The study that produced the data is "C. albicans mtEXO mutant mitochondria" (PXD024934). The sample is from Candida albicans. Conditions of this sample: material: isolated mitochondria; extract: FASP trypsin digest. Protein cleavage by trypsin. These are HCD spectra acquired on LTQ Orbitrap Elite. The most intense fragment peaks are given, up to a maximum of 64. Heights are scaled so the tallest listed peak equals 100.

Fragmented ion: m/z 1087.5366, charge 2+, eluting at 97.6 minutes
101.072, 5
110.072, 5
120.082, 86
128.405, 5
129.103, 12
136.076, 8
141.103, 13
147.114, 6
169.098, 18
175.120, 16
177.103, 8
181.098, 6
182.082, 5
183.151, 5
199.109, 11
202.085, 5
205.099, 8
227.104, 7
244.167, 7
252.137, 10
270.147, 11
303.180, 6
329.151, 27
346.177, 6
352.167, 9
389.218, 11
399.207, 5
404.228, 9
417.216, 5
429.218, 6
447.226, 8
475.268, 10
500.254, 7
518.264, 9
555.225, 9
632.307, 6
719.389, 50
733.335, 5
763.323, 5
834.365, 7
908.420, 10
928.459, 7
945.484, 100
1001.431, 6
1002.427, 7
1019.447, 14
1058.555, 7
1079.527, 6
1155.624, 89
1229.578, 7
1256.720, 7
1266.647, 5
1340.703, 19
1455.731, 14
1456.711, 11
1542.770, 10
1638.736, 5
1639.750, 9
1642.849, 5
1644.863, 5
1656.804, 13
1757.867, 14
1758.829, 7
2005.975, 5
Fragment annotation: 175.12 is y(1), 303.18 is y(2), 404.23 is y(3), 475.27 is y(4), 719.39 is y(6), 945.48 is y(8), 1155.62 is y(10), 1340.70 is y(12), 1455.73 is y(13), 1542.77 is y(14), 1656.80 is y(15), 1757.87 is y(16), 2005.98 is y(18), 169.10 is b(2), 270.15 is b(3), 417.22 is b(4), 518.26 is b(5), 632.31 is b(6), 834.37 is b(8), 1019.45 is b(10), 1229.58 is b(12), 928.46 is y(8)-NH3, 1266.65 is y(11)-NH3, 252.14 is b(3)-H2O, 399.21 is b(4)-H2O, 500.25 is b(5)-H2O, 1001.43 is b(10)-H2O, 1002.43 is b(10)-NH3, 141.10 is a(2), 389.22 is a(4), 181.10 is int PT-H2O, 199.11 is int PT, 202.09 is int NS, 227.10 is int PE, 346.18 is int PTF, 447.23 is int PTFT, 101.07 is Imm-Q, 120.08 is Imm-F
Leading candidate: APTFTNSN[+0.9840]GQPIPEPFATQR - 0.99
Chemical formula: C96H144N26O32; Monoisotopic mass: 2173.0440 Da; Share of listed intensity explained: 76%; Bonds covered: 14 of 19; Protein: Peroxisomal catalase (CAT1, O13289); Organism: Candida albicans; Measured neutral mass: 2173.059 Da